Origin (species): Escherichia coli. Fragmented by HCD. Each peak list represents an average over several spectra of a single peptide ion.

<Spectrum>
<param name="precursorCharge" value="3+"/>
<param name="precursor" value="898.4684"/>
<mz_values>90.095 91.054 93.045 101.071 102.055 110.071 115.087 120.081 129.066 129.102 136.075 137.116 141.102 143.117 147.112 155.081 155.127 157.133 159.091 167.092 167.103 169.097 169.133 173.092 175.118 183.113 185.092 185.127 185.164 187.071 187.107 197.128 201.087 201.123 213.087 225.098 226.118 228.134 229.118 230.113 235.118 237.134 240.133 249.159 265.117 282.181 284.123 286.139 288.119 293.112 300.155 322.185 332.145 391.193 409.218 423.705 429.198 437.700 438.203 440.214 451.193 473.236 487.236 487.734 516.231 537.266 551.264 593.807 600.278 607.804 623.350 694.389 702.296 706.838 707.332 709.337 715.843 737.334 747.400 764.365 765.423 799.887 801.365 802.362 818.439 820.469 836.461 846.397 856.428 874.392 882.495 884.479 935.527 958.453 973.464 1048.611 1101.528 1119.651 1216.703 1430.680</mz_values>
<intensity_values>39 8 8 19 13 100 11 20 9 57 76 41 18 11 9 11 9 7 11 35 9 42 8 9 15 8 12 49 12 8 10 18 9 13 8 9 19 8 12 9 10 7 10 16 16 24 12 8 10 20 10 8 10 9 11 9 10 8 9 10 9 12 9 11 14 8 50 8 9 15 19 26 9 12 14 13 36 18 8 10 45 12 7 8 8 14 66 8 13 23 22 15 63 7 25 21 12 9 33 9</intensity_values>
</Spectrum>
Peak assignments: 101.071 -> immonium Q, 102.055 -> immonium E, 110.071 -> immonium H, 136.075 -> immonium Y, 265.117 -> a2, 282.181 -> int(PAI), 284.123 -> int(DPA), 293.112 -> b2, 437.700 -> b6(2+), 487.236 -> b7(2+), 487.734 -> b7(2+)+i, 551.264 -> b8(2+), 600.278 -> b4, 607.804 -> b9(2+), 623.350 -> y12-H2O(2+), 706.838 -> b11-H2O(2+), 707.332 -> b11-NH3(2+), 709.337 -> a5, 715.843 -> b11(2+), 737.334 -> b5, 764.365 -> b12(2+), 799.887 -> b13(2+), 846.397 -> a6, 856.428 -> b14(2+), 874.392 -> b6, 973.464 -> b7, 1101.528 -> b8, 1430.680 -> b11
Top hit: YELH(+57.02)HHVQITDPAIVAAATLSHR(+57.02) [0.75]; or YELHH(+57.02)HVQITDPAIVAAATLSHR(+57.02) [0.15]
Protein match: Chaperone protein ClpB (clpB, P63284) | Location: 357-379 | Organism: Escherichia coli